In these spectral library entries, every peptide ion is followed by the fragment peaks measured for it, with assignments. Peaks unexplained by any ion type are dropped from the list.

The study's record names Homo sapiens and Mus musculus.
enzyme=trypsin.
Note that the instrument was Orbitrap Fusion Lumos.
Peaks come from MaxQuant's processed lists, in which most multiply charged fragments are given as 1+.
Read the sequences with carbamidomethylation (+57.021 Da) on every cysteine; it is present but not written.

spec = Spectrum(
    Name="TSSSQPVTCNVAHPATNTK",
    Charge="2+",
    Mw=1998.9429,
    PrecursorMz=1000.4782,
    ms2=[(161.091, 0.017, "a2"), (169.132, 0.027, "internal-PV-CO"), (171.075, 0.020, "b2-H2O"), (175.070, 0.027, "internal-SS"), (189.086, 0.048, "b2"), (197.127, 0.020, "internal-PV"), (216.097, 0.032, "internal-SQ"), (248.159, 0.016, "y2"), (258.107, 0.066, "b3-H2O"), (285.118, 0.036, "internal-SSQ-H2O"), (298.175, 0.030, "internal-PVT"), (303.129, 0.037, "internal-SSQ"), (345.140, 0.069, "b4-H2O"), (362.204, 0.022, "y3"), (363.152, 0.020, "b4"), (463.250, 0.056, "y4"), (473.198, 0.063, "b5-H2O"), (475.197, 0.017, "internal-VTCN"), (491.209, 0.046, "b5"), (534.287, 0.032, "y5"), (572.248, 0.026, "internal-PVTCN"), (613.329, 0.038, "y6-H2O"), (614.318, 0.032, "y6-NH3"), (631.341, 0.512, "y6"), (671.318, 0.053, "internal-PVTCNV"), (687.330, 0.020, "b7"), (750.386, 0.066, "y7-H2O"), (768.399, 0.134, "y7"), (839.436, 0.131, "y8"), (938.503, 0.048, "y9"), (1052.548, 0.075, "y10"), (1195.559, 0.022, "y11-NH3"), (1212.579, 0.121, "y11"), (1295.617, 0.016, "y12-H2O"), (1296.604, 0.036, "y12-NH3"), (1313.628, 0.350, "y12"), (1341.622, 0.040, "a13"), (1369.616, 0.073, "b13"), (1412.695, 0.077, "y13"), (1491.742, 0.033, "y14-H2O"), (1492.726, 0.140, "y14-NH3"), (1509.748, 1.000, "y14"), (1619.785, 0.079, "y15-H2O"), (1811.866, 0.023, "y17")]
)
Confidence: high, 99%